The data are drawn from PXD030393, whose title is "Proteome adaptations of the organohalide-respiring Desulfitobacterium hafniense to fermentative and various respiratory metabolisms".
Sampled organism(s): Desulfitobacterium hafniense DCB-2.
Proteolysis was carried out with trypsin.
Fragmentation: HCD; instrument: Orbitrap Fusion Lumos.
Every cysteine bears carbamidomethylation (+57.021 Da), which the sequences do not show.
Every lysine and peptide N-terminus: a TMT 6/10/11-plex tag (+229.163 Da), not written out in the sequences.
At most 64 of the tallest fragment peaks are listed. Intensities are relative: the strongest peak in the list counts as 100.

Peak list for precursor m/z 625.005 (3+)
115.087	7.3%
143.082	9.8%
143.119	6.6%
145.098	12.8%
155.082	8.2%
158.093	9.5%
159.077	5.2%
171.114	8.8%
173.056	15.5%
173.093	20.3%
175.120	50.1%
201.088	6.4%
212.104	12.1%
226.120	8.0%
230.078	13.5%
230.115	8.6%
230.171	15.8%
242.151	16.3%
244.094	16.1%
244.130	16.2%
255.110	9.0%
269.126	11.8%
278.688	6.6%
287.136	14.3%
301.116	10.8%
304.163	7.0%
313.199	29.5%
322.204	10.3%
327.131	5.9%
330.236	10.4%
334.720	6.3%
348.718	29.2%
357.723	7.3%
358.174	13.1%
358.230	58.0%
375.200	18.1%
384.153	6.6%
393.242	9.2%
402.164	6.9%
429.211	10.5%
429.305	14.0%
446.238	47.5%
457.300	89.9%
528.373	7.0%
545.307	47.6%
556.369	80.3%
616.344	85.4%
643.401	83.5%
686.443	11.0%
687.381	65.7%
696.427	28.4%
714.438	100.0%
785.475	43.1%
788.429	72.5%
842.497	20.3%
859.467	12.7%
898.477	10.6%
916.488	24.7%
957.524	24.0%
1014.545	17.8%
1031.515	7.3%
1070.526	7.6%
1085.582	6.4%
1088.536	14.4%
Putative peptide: QVVSAAGDGATAAVAAER
P(correct): 99%
Molecular formula: C75[13C]4H134N23[15N]O28
Calculated mass: 1871.9904 Da
Explained intensity: 91%
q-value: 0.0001
Order not shown by the fragments: none
Peak assignments:
mz,ion
714.44,b5
457.30,b2
616.34,y6
643.40,b4
556.37,b3
788.43,y8
687.38,y7
358.23,b1
175.12,y1
545.31,y5
446.24,y4
785.48,b6
696.43,b5-H2O
916.49,y10
957.52,b8
842.50,b7
173.09,internal-AT
375.20,y3
1014.55,b9
242.15,internal-AAV
244.13,internal-ATA
244.09,internal-AGD
230.17,cleaved tag
173.06,internal-GD
1088.54,y12
287.14,y2-NH3
429.31,a2
230.08,internal-GDG
358.17,y3-NH3
145.10,internal-AT-CO
859.47,y9
212.10,internal-SAA-H2O
686.44,a5
301.12,internal-AGDG
898.48,y10-H2O
429.21,y4-NH3
330.24,a1
143.08,internal-AA
158.09,y1-NH3
171.11,internal-AV
230.12,internal-SAA
155.08,internal-AT-H2O
226.12,internal-ATA-H2O
1070.53,y12-H2O
115.09,internal-AA-CO
1031.52,y11
304.16,y2
528.37,a3
143.12,internal-AV-CO
201.09,internal-AE
1085.58,b10
159.08,internal-SA